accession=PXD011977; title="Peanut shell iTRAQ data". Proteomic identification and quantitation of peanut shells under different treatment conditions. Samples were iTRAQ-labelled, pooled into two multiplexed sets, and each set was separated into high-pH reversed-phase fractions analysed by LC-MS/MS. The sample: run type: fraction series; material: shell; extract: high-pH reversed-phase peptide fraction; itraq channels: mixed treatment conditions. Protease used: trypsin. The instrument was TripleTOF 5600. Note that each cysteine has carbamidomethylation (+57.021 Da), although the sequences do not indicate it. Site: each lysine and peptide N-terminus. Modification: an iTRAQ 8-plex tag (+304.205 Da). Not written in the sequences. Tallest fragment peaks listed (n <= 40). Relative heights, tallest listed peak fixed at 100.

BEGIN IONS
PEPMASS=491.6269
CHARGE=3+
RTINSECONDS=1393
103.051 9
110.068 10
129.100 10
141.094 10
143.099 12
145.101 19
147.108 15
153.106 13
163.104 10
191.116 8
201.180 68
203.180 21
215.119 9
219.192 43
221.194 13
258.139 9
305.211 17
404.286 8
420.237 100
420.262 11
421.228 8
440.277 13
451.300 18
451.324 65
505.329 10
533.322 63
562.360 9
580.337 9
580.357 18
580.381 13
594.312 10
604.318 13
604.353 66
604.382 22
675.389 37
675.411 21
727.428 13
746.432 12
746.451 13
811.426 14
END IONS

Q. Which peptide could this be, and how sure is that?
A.
1. DLAAAFEK, firm, 99%

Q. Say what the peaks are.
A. 305.211: intact tag, 420.237: b1, 505.329: a2, 533.322: b2, 580.357: y2, 604.353: b3, 675.389: b4, 727.428: y3, 746.432: b5

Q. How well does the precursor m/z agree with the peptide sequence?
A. Error +6.3 ppm vs. calculated m/z 491.6238.

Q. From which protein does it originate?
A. Enoyl reductase (ER) domain-containing protein (Ahy_B10g103403, A0A444X3N3), residues 113 to 120; the same sequence is also encoded elsewhere (other genes: 1).